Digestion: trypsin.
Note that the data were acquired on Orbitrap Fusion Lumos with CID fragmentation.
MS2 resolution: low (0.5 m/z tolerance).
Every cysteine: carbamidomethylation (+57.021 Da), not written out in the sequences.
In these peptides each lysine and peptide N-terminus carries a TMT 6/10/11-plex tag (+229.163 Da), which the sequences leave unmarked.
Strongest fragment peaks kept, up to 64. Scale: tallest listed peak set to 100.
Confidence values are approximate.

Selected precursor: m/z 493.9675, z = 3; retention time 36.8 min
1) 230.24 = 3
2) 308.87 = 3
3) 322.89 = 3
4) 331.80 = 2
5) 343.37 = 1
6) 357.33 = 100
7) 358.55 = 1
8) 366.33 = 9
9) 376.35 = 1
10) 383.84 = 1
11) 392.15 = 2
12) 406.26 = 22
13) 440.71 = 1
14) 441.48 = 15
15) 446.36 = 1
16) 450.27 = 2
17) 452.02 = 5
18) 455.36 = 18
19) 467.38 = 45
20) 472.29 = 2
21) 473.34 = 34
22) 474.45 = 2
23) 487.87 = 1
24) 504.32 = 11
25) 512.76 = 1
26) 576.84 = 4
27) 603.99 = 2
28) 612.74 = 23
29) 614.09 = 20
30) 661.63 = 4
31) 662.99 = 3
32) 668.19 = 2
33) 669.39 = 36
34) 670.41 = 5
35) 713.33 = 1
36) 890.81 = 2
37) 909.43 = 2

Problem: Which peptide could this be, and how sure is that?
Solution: GKS(ph)PVPK, probability 0.95

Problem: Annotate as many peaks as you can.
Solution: y(2) +PK 473.34 | y(4) +PV 669.39 | b(2)^2+ +GK 322.89 | b(3)-98^2+ 357.33 | b(3)^2+ or b(4)-98^2+ 406.26 | b(5)^2+ or b(6)-98^2+ 504.32 | y(2) isotope 474.45 | y(4) isotope 670.41

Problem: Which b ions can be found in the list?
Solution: b2.

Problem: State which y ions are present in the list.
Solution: y2 and y4.

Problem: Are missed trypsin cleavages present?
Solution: The sequence shows 1: after K2.